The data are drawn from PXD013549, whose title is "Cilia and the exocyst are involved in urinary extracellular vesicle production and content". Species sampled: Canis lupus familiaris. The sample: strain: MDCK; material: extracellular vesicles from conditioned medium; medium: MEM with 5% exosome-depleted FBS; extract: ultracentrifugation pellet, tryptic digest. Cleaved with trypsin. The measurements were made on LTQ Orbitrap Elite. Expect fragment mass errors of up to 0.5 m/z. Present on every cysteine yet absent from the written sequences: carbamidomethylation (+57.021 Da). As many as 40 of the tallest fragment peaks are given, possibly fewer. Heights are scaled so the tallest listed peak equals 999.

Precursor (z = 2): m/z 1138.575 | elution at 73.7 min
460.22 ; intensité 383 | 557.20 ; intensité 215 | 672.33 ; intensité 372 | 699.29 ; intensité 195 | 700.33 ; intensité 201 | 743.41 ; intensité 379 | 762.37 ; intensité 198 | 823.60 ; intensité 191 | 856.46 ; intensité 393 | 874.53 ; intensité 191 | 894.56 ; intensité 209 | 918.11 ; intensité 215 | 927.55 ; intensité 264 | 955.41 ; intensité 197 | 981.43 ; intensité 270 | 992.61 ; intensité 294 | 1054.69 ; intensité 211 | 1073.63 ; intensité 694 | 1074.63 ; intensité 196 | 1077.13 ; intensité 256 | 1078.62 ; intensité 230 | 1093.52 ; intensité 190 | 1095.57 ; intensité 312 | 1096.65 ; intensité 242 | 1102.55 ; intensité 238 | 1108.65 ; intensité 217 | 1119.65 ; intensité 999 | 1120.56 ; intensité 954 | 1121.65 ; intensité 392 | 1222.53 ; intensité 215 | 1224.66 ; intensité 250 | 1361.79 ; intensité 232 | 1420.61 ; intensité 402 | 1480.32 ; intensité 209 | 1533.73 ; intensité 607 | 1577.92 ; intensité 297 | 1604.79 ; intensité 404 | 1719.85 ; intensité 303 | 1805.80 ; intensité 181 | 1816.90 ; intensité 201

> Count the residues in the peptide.
Peptide length = 22 residues.

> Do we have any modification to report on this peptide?
The answer is no.

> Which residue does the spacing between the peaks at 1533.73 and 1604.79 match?
The gap is 71.06, which matches alanine (A), residue mass 71.04.

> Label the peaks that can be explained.
* 460.22 = y4
* 557.20 = b5
* 672.33 = y6
* 699.29 = b7
* 743.41 = y7
* 856.46 = y8
* 955.41 = y9
* 1054.69 = y10
* 1222.53 = b12
* 1224.66 = y12
* 1361.79 = y13
* 1420.61 = b14
* 1533.73 = b15
* 1577.92 = y15
* 1604.79 = b16
* 1719.85 = y17
* 1816.90 = b18

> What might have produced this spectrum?
* SGFHQAASEHGLVVIAPDTSPR (0.99)

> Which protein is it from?
S-formylglutathione hydrolase (ESD, A0A8C0P9F0), residues 74 to 95.

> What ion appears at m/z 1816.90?
m/z 1816.90 is identified as b18, representing the first 18 residues (SGFHQAASEHGLVVIAPD), charge 1+.

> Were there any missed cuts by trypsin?
No.

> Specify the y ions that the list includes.
y4, y6, y7, y8, y9, y10, y12, y13, y15 and y17.